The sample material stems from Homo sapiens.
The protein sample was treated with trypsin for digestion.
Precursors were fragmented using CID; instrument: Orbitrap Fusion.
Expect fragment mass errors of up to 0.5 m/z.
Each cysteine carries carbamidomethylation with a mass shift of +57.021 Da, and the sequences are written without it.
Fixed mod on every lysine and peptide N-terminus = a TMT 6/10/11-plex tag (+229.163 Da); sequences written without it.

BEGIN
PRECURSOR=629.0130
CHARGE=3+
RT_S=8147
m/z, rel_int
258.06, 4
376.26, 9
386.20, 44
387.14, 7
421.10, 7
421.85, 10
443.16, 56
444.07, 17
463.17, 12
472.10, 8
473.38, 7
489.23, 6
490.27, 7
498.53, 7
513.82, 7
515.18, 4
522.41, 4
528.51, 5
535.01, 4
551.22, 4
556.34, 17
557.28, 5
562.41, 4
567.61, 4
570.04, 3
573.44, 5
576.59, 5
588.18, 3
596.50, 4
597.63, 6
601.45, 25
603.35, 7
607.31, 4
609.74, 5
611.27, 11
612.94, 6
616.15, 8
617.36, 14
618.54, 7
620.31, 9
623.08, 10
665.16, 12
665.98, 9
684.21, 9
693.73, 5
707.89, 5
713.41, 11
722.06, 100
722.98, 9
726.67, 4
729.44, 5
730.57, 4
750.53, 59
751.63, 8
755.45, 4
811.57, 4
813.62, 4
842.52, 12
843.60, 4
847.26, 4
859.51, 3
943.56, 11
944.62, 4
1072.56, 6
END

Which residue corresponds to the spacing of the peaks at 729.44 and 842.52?
The step is 113.08; leucine or isoleucine (L/I) has residue mass 113.08 and matches it.

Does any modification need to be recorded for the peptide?
No modification to report.

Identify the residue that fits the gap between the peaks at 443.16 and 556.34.
That is a gap of 113.18, so it matches leucine or isoleucine (L/I) (residue mass 113.08).

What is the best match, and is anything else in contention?
SALDLLTEEQIGPNR
Estimated probability: 99%

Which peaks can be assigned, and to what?
386.20 y3, 387.14 y3+i, 421.85 b6(2+), 443.16 y4, 444.07 y4+i, 473.38 a3, 522.41 y9(2+), 556.34 y5, 557.28 y5+i, 601.45 b9(2+), 623.08 prec-H2O(3+), 665.16 b10(2+), 722.06 b11(2+), 729.44 b5, 750.53 b12(2+), 842.52 b6, 843.60 b6+i, 943.56 b7, 944.62 b7+i, 1072.56 b8

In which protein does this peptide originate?
Nocturnin (NOCT, Q9UK39), residues 390 to 404.

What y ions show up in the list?
y3, y4, y5 and y9.

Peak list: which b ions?
b5, b6, b7, b8, b9, b10, b11 and b12.